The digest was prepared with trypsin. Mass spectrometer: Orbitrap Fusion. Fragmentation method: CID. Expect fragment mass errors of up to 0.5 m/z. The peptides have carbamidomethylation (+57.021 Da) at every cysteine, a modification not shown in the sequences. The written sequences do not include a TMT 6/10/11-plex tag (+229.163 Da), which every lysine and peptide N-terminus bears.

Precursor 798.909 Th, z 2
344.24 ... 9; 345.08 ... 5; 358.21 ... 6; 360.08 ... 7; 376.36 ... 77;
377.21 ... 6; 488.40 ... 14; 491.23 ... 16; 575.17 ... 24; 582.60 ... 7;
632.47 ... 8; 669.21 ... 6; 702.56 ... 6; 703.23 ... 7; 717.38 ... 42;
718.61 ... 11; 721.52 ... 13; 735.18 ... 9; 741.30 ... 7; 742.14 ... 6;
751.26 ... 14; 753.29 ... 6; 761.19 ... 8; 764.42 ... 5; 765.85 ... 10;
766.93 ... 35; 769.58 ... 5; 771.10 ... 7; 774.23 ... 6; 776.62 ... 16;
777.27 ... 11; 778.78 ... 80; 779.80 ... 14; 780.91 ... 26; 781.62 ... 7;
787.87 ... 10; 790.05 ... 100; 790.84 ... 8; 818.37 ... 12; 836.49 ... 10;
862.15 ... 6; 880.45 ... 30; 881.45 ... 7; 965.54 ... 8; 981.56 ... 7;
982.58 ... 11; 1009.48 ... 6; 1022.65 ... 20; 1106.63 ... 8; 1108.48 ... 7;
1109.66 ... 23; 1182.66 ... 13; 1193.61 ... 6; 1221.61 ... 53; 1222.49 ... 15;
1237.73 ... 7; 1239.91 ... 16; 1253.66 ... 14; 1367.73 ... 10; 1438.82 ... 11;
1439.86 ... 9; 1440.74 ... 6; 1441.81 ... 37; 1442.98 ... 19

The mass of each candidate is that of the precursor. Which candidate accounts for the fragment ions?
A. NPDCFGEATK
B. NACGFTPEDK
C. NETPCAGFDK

(B)
Matched b and y ions stand at 5 for A, 15 for B and 7 for C.

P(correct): 99%
Peak labels:
376.36 → y(1)+
491.23 → y(2)+
717.38 → y(4)+
818.37 → y(5)+
965.54 → y(6)+
1022.65 → y(7)+
1182.66 → y(8)+
1253.66 → y(9)+
344.24 → b(1)+
575.17 → b(3)+
632.47 → b(4)+
880.45 → b(6)+
1106.63 → b(8)+
1221.61 → b(9)+
358.21 → y(1)-H2O+
1193.61 → a(9)+
790.05 → prec-H2O++
377.21 → y(1)+ 13C
881.45 → b(6)+ 13C
1222.49 → b(9)+ 13C